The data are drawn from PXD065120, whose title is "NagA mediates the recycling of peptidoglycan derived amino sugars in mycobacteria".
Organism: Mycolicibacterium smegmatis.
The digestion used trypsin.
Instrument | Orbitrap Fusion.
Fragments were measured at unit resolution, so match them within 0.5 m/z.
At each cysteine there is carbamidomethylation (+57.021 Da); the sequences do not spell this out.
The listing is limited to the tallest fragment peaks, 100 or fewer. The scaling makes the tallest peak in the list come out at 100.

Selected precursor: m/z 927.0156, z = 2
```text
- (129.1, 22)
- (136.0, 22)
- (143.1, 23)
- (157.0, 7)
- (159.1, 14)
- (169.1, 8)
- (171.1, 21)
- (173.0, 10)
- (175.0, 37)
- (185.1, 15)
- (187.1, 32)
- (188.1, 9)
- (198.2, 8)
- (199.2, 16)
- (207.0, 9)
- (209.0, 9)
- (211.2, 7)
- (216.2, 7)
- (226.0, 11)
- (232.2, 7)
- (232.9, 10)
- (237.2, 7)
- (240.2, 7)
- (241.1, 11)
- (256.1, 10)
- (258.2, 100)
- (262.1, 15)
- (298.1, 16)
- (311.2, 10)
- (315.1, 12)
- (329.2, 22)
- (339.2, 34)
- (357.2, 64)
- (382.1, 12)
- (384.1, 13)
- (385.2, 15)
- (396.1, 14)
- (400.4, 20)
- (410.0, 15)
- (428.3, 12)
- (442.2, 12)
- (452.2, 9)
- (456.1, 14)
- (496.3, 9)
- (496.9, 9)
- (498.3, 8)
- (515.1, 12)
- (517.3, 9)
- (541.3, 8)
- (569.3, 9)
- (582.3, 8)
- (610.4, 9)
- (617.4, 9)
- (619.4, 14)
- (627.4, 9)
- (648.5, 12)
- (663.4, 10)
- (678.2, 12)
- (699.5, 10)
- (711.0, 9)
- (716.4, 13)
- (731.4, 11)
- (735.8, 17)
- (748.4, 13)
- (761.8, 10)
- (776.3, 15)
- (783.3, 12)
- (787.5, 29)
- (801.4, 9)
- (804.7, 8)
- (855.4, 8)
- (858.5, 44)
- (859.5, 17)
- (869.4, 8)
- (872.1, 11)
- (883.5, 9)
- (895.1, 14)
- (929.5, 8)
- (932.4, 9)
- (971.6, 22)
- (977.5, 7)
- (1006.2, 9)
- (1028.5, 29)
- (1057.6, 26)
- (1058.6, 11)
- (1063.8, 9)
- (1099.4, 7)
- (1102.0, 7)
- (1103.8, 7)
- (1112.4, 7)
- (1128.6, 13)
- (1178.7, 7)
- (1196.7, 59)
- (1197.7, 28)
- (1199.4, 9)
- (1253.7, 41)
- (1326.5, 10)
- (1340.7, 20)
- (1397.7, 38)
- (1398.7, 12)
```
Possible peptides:
1. SVAVVGSGPAGLAAAQQLTR (confidence 99%)
Precursor mass error: -0.0 ppm
Bond coverage: 15 of 19
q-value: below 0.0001
Protein: Glutamate synthase, NADH/nadph, small subunit (MSMEG_3226, A0QXA2)
Protein positions: 156-175
Species: Mycolicibacterium smegmatis
Observed mass: 1852.017 Da
Annotation:
157.0  y1-H2O+
159.1  a2+
169.1  b2-H2O+
175.0  y1+
187.1  b2+
240.2  b3-H2O+
258.2  b3+
329.2  a4+
339.2  b4-H2O+
357.2  b4+
428.3  a5+
517.3  y4+
582.3  b7-H2O+
627.4  y5-H2O+ or y13++
716.4  y6+
787.5  y7+
858.5  y8+
859.5  y8+ iso1
883.5  y19++
971.6  y9+
977.5  b12-H2O+
1028.5  y10+
1178.7  y12-H2O+
1196.7  y12+
1197.7  y12+ iso1
1253.7  y13+
1340.7  y14+
1397.7  y15+
1398.7  y15+ iso1